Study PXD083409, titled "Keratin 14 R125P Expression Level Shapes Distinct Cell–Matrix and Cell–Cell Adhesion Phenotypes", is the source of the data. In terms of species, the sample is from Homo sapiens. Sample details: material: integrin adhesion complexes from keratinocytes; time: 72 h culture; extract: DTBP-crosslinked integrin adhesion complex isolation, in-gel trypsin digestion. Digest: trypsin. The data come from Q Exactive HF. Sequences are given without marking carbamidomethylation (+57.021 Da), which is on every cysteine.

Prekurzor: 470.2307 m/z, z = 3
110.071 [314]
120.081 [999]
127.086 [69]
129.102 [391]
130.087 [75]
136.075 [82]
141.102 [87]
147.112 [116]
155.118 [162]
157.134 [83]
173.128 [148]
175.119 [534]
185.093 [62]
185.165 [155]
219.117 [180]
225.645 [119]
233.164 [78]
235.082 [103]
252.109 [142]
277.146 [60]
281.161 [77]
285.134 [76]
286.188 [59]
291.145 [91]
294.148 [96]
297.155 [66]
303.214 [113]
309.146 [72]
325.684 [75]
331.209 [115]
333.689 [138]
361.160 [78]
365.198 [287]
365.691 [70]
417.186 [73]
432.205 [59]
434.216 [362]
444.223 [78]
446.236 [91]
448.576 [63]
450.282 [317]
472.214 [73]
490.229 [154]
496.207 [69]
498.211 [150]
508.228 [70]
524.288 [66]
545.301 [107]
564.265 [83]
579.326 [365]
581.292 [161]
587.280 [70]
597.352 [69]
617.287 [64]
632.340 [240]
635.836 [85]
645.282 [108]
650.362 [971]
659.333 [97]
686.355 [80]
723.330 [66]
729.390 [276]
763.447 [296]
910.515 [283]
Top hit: (+42.01)-KFGDPVVQSDM(+15.99)K
Estimated confidence: weak
Also possible: nothing close
Labelled peaks:
110.071 [314] = ?
120.081 [999] = Imm-F
127.086 [69] = ?
129.102 [391] = y1-H2O
130.087 [75] = y1-NH3
136.075 [82] = ?
141.102 [87] = ?
147.112 [116] = y1
155.118 [162] = ?
157.134 [83] = ?
173.128 [148] = ?
175.119 [534] = ?
185.093 [62] = ?
185.165 [155] = ?
219.117 [180] = ?
225.645 [119] = ?
233.164 [78] = ?
235.082 [103] = ?
252.109 [142] = ?
277.146 [60] = ?
281.161 [77] = ?
285.134 [76] = ?
286.188 [59] = ?
291.145 [91] = ?
294.148 [96] = y2
297.155 [66] = ?
303.214 [113] = ?
309.146 [72] = ?
325.684 [75] = ?
331.209 [115] = ?
333.689 [138] = ?
361.160 [78] = ?
365.198 [287] = ?
365.691 [70] = ?
417.186 [73] = ?
432.205 [59] = y4-CH4SO
434.216 [362] = ?
444.223 [78] = ?
446.236 [91] = ?
448.576 [63] = ?
450.282 [317] = ?
472.214 [73] = b4-H2O
490.229 [154] = b4
496.207 [69] = y4
498.211 [150] = ?
508.228 [70] = ?
524.288 [66] = ?
545.301 [107] = ?
564.265 [83] = ?
579.326 [365] = ?
581.292 [161] = ?
587.280 [70] = b5
597.352 [69] = ?
617.287 [64] = ?
632.340 [240] = ?
635.836 [85] = ?
645.282 [108] = ?
650.362 [971] = ?
659.333 [97] = y6-CH4SO
686.355 [80] = b6
723.330 [66] = y6
729.390 [276] = ?
763.447 [296] = ?
910.515 [283] = ?